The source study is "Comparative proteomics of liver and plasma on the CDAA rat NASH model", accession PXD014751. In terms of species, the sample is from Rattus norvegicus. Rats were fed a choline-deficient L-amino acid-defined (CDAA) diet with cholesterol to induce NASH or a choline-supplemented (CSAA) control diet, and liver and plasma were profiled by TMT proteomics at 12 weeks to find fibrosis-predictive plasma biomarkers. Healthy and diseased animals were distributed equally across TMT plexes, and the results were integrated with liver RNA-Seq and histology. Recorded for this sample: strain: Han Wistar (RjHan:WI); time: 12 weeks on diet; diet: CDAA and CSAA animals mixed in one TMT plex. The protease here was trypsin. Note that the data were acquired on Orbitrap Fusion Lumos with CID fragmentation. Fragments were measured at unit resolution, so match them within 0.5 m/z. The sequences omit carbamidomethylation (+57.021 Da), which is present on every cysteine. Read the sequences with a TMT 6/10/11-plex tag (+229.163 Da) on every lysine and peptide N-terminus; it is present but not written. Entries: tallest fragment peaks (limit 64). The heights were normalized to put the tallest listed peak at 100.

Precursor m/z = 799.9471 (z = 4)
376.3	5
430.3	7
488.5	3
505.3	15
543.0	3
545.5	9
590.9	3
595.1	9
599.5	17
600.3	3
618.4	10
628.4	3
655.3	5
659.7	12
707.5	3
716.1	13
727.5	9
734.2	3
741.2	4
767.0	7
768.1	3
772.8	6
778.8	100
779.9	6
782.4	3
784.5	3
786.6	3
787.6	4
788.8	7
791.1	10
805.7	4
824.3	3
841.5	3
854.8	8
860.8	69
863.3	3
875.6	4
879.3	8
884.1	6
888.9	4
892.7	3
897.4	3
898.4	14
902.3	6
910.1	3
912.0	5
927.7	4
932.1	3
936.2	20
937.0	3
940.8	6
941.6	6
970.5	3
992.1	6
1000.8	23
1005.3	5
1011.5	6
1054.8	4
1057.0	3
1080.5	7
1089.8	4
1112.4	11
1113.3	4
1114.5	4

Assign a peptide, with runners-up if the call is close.
SIPTVNENLENYYLEVNKLEK - 0.99

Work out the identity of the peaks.
mz,ion
376.3,y1
505.3,y2
618.4,y3
1089.8,y5
545.5,y5^2
595.1,y6^2
659.7,y7^2
716.1,y8^2
936.2,y11^2
1000.8,y12^2
430.3,b2
628.4,b4
727.5,b5
841.5,b6
970.5,b7
599.5,b9^2

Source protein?
Lumican (Lum, P51886), residues 268 to 288.

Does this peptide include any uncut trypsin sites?
The number of missed sites is 1: after K18.